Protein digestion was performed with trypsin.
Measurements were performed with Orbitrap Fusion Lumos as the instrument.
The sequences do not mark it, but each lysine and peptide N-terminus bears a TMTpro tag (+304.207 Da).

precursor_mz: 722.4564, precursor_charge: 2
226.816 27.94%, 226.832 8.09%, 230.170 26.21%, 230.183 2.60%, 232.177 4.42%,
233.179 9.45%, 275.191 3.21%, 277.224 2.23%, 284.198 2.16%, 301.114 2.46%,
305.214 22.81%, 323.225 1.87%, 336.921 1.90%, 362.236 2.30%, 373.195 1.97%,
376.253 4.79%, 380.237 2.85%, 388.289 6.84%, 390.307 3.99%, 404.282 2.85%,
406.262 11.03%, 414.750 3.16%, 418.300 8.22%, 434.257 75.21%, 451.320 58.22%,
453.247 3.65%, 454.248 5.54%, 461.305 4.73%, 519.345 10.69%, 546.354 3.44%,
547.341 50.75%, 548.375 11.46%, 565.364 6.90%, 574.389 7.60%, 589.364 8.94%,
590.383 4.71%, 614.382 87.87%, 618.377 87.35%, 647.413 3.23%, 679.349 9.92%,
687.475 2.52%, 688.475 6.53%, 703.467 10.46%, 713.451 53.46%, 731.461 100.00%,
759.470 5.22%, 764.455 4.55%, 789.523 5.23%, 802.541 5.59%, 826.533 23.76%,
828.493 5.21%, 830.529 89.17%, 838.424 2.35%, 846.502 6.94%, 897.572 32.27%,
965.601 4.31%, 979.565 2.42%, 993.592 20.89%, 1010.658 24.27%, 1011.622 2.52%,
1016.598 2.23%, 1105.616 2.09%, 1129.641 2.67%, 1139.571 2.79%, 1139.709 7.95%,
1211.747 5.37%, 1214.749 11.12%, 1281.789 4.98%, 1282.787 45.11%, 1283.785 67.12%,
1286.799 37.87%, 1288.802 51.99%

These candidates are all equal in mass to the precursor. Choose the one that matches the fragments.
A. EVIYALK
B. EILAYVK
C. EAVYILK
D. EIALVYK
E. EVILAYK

The peptide is EIALVYK (D). b and y ions matched in the spectrum: 4 for A, 8 for B, 4 for C, 12 for D and 6 for E.

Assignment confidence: 99%
Interpreted peaks: 284.198 is int(ALV), 305.214 is tag ion, 406.262 is a1, 434.257 is b1, 451.320 is y1, 519.345 is a2, 547.341 is b2, 590.383 is a3, 614.382 is y2, 618.377 is b3, 703.467 is a4, 713.451 is y3, 731.461 is b4, 826.533 is y4, 830.529 is b5, 897.572 is y5, 965.601 is a6, 993.592 is b6, 1010.658 is y6